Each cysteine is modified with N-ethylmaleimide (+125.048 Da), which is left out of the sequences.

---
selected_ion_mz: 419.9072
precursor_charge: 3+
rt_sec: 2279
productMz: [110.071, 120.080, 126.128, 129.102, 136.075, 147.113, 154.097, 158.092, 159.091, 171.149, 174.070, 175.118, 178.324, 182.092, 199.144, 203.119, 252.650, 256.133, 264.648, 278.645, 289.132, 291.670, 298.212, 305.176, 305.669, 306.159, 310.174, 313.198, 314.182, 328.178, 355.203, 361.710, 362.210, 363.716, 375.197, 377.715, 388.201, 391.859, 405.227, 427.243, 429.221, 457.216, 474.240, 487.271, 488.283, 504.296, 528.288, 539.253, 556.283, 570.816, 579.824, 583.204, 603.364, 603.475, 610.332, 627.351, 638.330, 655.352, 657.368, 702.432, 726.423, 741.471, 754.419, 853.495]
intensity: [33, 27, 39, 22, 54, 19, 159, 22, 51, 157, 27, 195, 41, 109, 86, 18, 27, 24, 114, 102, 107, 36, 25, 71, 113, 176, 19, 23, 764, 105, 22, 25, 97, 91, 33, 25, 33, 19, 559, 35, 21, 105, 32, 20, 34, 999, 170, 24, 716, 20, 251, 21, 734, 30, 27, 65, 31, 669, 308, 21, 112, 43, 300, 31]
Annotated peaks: 175.12 = y1 +R; 306.16 = y2 +M; 405.23 = y3 +V; 203.12 = y3^2; 504.30 = y4 +V; 252.65 = y4^2; 603.36 = y5 +V; 702.43 = y6 +V; 579.82 = y10^2; 313.20 = b3 +VGR; 427.24 = b4 +N; 556.28 = b5 +E; 278.65 = b5^2; 655.35 = b6 +V; 328.18 = b6^2; 754.42 = b7 +V; 377.72 = b7^2; 853.50 = b8 +V; 158.09 = y1-17; 289.13 = y2-17; 388.20 = y3-17; 487.27 = y4-17; 570.82 = y10-18^2; 539.25 = b5-17; 638.33 = b6-17; 129.10 = a2; 528.29 = a5; 726.42 = a7; 171.15 = int. VV-28; 199.14 = int. VV; 298.21 = int. VVV; 457.22 = int. GRNE
Candidate peptides: {"VGRNEVVVVMR": 0.99}
Modifications: none
Precursor error: -2.0 ppm
Explained intensity: 70%
Neutral mass: 1256.700 Da
Order not shown by the fragments: G2-R3

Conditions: The study's record names Yarrowia lipolytica and Rhodotorula toruloides. Conditions of this sample: strain: IFO0880; material: cells; method: label-free data-dependent acquisition, Orbitrap Fusion Lumos. Cleavage enzyme: trypsin. How were the ions fragmented? By HCD.